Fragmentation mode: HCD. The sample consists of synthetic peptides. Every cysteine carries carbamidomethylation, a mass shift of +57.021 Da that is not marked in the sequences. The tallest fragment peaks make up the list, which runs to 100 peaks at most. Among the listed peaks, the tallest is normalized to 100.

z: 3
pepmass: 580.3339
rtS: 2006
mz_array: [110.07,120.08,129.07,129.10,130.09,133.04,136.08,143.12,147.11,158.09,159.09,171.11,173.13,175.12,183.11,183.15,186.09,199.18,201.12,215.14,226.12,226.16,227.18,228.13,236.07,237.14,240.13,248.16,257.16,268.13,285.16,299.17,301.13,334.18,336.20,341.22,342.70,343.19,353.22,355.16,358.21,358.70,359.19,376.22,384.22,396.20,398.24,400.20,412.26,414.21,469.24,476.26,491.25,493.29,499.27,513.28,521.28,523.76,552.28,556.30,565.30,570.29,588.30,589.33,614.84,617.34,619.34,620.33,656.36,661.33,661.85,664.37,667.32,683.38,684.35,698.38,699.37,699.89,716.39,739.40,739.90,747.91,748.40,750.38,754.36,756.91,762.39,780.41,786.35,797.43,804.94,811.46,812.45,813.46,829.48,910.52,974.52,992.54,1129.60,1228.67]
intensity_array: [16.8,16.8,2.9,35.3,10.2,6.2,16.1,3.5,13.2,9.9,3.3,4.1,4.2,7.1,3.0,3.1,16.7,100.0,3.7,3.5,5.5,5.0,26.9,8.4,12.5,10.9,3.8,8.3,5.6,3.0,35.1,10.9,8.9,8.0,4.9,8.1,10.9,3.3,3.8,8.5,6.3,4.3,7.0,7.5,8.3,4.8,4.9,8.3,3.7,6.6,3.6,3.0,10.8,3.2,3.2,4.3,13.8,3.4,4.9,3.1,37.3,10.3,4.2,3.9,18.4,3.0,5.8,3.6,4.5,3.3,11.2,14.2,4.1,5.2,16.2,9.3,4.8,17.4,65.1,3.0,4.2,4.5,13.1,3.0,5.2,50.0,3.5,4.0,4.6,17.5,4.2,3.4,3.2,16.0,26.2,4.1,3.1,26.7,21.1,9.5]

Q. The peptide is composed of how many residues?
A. Residues: 15.

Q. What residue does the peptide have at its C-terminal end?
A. That is lysine (K).

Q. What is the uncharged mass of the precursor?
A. 1737.980 Da, found by subtracting 1.00728 from the m/z and multiplying the difference by 3.

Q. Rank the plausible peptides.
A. LLNAVVHYLPKDQTK
Assignment confidence: 99%

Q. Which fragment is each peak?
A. {"110.07": "immonium H", "129.10": "y1-H2O", "130.09": "y1-NH3", "136.08": "immonium Y", "143.12": "int(AV-CO)", "147.11": "y1", "158.09": "int(NA-CO)", "171.11": "int(AV)", "186.09": "int(NA)", "199.18": "a2", "226.16": "int(PK)", "227.18": "b2", "228.13": "int(LN)", "237.14": "int(VH)", "248.16": "y2", "285.16": "int(NAV)", "299.17": "int(LNA)", "301.13": "int(HY)", "336.20": "int(VVH)", "341.22": "b3", "358.21": "y3-H2O", "358.70": "y6 2+", "359.19": "y3-NH3", "376.22": "y3", "384.22": "int(NAVV)", "400.20": "int(VHY)", "412.26": "b4", "414.21": "int(HYL)", "469.24": "int(PKDQ)", "491.25": "y4", "499.27": "int(VVHY)", "513.28": "int(VHYL)", "556.30": "y9-H2O 2+", "565.30": "y9 2+", "614.84": "y10 2+", "619.34": "y5", "664.37": "y11 2+", "698.38": "y6-H2O", "699.37": "y6-NH3", "699.89": "y12 2+", "716.39": "y6", "747.91": "y13-H2O 2+", "748.40": "y13-NH3 2+", "756.91": "y13 2+", "804.94": "y14-NH3 2+", "811.46": "y7-H2O", "812.45": "y7-NH3", "813.46": "y14 2+", "829.48": "y7", "910.52": "b8", "992.54": "y8", "1129.60": "y9", "1228.67": "y10"}

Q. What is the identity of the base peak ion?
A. The peak at m/z 199.18 is assigned to a2, which represents the first 2 residues (LL), charge 1+, minus CO.

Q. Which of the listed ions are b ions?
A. b2, b3, b4 and b8.

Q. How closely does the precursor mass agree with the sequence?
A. Calculation gives m/z 580.3332, hence an error of +1.2 ppm.